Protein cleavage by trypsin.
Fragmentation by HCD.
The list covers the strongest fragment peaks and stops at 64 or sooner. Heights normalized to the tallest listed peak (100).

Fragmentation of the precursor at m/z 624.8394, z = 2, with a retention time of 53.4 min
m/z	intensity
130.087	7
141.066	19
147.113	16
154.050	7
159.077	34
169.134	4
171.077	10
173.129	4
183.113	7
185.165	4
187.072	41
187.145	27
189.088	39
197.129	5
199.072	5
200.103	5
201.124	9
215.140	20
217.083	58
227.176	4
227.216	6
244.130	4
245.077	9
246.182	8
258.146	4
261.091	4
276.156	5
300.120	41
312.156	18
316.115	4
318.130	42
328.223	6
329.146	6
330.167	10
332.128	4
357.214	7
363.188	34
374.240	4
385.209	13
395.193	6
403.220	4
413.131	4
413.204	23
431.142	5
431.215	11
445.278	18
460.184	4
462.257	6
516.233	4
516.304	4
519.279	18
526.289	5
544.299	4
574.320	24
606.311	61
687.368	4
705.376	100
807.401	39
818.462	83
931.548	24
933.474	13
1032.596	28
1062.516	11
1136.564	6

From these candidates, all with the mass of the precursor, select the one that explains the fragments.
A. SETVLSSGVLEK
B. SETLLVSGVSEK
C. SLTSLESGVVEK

Selected: B, SETLLVSGVSEK. Matching the b and y ions to the spectrum gives 6 for A, 14 for B and 3 for C.

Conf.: 0.99
Matched peaks:
m/z 130.09: y1-NH3
m/z 147.11: y1
m/z 187.15: int. TL-CO
m/z 189.09: a2
m/z 197.13: int. TL-H2O
m/z 199.07: b2-H2O
m/z 215.14: int. TL
m/z 217.08: b2
m/z 227.18: int. LL
m/z 244.13: int. VSG
m/z 258.15: y2-H2O
m/z 276.16: y2
m/z 300.12: b3-H2O
m/z 318.13: b3
m/z 328.22: int. TLL
m/z 357.21: int. LVSG
m/z 363.19: y3
m/z 403.22: a4
m/z 413.20: b4-H2O
m/z 431.22: b4
m/z 462.26: y4
m/z 516.30: a5
m/z 519.28: y5
m/z 526.29: b5-H2O
m/z 544.30: b5
m/z 606.31: y6
m/z 687.37: y7-H2O
m/z 705.38: y7
m/z 818.46: y8
m/z 931.55: y9
m/z 1032.60: y10